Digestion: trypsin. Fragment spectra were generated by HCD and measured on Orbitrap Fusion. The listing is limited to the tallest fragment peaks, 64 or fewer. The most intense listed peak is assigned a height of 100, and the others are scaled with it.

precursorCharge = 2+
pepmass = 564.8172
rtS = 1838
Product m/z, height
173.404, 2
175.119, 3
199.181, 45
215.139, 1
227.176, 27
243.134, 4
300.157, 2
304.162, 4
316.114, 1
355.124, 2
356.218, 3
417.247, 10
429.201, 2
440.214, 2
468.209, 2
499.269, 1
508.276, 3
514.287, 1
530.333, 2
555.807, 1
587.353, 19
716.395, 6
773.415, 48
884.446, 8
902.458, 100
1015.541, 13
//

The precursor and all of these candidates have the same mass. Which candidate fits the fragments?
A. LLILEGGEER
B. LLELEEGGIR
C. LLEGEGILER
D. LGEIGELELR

The answer is C, LLEGEGILER. Tally of matched b and y ions: 6 for A, 7 for B, 12 for C and 7 for D.

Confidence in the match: 99%
Fragment annotation:
175.119 → y(1)
304.162 → y(2)
417.247 → y(3)
530.333 → y(4)
587.353 → y(5)
716.395 → y(6)
773.415 → y(7)
902.458 → y(8)
1015.541 → y(9)
508.276 → y(9)^2
227.176 → b(2)
356.218 → b(3)
884.446 → y(8)-H2O
499.269 → y(9)-H2O^2
199.181 → a(2)
555.807 → parent-H2O^2
215.139 → internal-LE-CO
243.134 → internal-LE
300.157 → internal-LEG
316.114 → internal-EGE
429.201 → internal-LEGE